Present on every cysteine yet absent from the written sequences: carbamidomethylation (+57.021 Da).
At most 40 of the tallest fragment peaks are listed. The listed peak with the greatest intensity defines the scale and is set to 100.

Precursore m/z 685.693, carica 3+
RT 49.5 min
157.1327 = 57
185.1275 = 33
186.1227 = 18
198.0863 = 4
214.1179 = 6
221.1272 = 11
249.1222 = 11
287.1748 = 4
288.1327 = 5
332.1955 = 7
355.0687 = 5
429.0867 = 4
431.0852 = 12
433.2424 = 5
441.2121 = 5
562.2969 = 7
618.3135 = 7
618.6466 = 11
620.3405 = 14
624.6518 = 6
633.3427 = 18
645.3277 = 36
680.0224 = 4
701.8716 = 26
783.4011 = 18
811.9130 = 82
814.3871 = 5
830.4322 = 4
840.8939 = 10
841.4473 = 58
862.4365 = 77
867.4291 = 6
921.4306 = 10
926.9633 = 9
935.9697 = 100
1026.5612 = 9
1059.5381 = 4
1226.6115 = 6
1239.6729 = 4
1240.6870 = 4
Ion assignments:
* 157.1327 = a2
* 185.1275 = b2
* 186.1227 = int GK
* 214.1179 = int GK(fo)
* 221.1272 = int FT-CO
* 249.1222 = int FT
* 332.1955 = b3
* 433.2424 = b4
* 620.3405 = y12 2+
* 645.3277 = y6
* 701.8716 = y13 2+
* 783.4011 = y14 2+
* 811.9130 = y15 2+
* 841.4473 = y8
* 862.4365 = y16 2+
* 926.9633 = y17-H2O 2+
* 935.9697 = y17 2+
* 1026.5612 = y10
* 1239.6729 = y12
* 1240.6870 = y12 M+1
Match: AIFTGYYGK(fo)GKPVPTQGSR [80%]; alternatively AIFTGYYGKGK(fo)PVPTQGSR [5%]; alternatively anything else [15%]
Too few site-determining ions to place the modification firmly.
Source protein: 2',3'-cyclic-nucleotide 3'-phosphodiesterase (CNP, P09543) | Protein positions: 392-410 | Precursor neutral mass: 2054.057 Da

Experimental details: Species of origin: Homo sapiens. The peptides result from digestion with trypsin. The fragmentation method was HCD, and the measurements were made on Orbitrap Fusion Lumos.